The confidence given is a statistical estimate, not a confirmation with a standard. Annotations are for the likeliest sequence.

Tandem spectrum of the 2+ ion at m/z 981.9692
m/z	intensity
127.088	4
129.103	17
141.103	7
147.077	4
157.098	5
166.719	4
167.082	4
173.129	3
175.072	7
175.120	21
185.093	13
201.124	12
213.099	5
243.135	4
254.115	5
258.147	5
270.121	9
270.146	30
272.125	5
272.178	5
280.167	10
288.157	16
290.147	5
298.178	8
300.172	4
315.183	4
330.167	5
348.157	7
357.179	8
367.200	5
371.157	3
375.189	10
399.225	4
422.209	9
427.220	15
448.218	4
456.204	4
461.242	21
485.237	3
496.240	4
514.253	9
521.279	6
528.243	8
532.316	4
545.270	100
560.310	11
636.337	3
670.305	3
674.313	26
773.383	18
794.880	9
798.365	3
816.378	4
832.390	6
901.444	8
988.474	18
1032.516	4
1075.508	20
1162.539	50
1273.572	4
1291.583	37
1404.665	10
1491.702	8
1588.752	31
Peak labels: 175.120 = y1 +R, 290.147 = y2 +D, 448.218 = y4 +GT, 545.270 = y5 +P, 674.313 = y6 +E, 773.383 = y7 +V, 901.444 = y8 +Q, 988.474 = y9 +S, 1075.508 = y10 +S, 1162.539 = y11 +S, 1291.583 = y12 +E, 1404.665 = y13 +L, 1491.702 = y14 +S, 1588.752 = y15 +P, 794.880 = y15²⁺, 175.072 = b2 +SS, 288.157 = b3 +L, 375.189 = b4 +S, 528.243 = y5-NH3, 1273.572 = y12-H2O, 270.146 = b3-H2O, 357.179 = b4-H2O, 147.077 = a2, 157.098 = int(SP-CO), 167.082 = int(SP-H2O), 173.129 = int(SL-CO), 185.093 = int(SP), 201.124 = int(SL), 243.135 = int(LE), 254.115 = int(SPS-H2O), 272.125 = int(SPS), 280.167 = int(LSP-H2O), 298.178 = int(LSP), 330.167 = int(SLE), 371.157 = int(PGTD), 427.220 = int(PSLE), 514.253 = int(PSLES)
Leading candidate: SSLSPSLESSSQVEPGTDR
Probability correct: 99%
Competing matches: -
Modified residues: none; Precursor error: +3.1 ppm; Share of listed intensity explained: 77%; Bond coverage: 16 of 18; Organism: Homo sapiens

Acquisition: Source organism: Homo sapiens. Fragmentation method: HCD.